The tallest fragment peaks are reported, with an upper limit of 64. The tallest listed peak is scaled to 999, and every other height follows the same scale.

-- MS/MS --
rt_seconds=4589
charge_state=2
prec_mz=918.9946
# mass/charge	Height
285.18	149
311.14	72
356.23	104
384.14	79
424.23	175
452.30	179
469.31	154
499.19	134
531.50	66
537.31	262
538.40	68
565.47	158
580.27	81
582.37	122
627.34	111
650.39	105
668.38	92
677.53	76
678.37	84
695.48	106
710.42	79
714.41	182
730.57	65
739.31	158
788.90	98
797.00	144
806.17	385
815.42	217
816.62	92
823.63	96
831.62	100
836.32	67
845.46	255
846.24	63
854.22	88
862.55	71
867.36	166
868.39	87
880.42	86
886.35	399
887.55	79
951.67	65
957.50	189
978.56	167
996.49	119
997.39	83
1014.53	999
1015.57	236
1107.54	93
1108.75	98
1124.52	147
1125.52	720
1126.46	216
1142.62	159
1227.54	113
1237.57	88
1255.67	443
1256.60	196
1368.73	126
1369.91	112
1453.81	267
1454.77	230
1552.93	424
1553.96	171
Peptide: LLGGQLLQGAATSKDVHE
Chance of being right: 99%
Mods: none
Formula: C79H133N23O27
Calculated monoisotopic mass: 1835.9741 Da
Error: +0.3 ppm
Explained intensity: 71%
Backbone bonds with an ion: 14 of 17
Species: Schizosaccharomyces pombe
Neutral mass: 1835.975 Da
Order not shown by the fragments: G3-Q5
Fragment assignments: y2 at 285.18 | y3 at 384.14 | y4 at 499.19 | y5 at 627.34 | y6 at 714.41 | y7 at 815.42 | y8 at 886.35 | y9 at 957.50 | y10 at 1014.53 | y11 at 1142.62 | y12 at 1255.67 | y13 at 1368.73 | y16^2 at 806.17 | b5 at 469.31 | b6 at 582.37 | b7 at 695.48 | b8 at 823.63 | b9 at 880.42 | b10 at 951.67 | b15 at 1453.81 | b16 at 1552.93 | b17^2 at 845.46 | y10-H2O at 996.49 | y11-NH3 at 1125.52 | b5-NH3 at 452.30 | b6-NH3 at 565.47 | b7-H2O at 677.53 | b7-NH3 at 678.37 | y8 iso1 at 887.55 | y10-H2O iso1 at 997.39 | y10 iso1 at 1015.57 | y11-NH3 iso1 at 1126.46 | y12 iso1 at 1256.60 | y13 iso1 at 1369.91 | b15 iso1 at 1454.77

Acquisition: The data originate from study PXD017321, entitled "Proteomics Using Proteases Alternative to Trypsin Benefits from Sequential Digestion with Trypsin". The sample analysed here came from Schizosaccharomyces pombe OY26. Conditions of this sample: strain: oy26; material: whole cell lysate; extract: in-gel digest with GluC. Peptides were produced with Glu-C as the protease. Which instrument and fragmentation? LTQ Orbitrap Elite and CID. Fragment masses are of low resolution, good to about 0.5 m/z.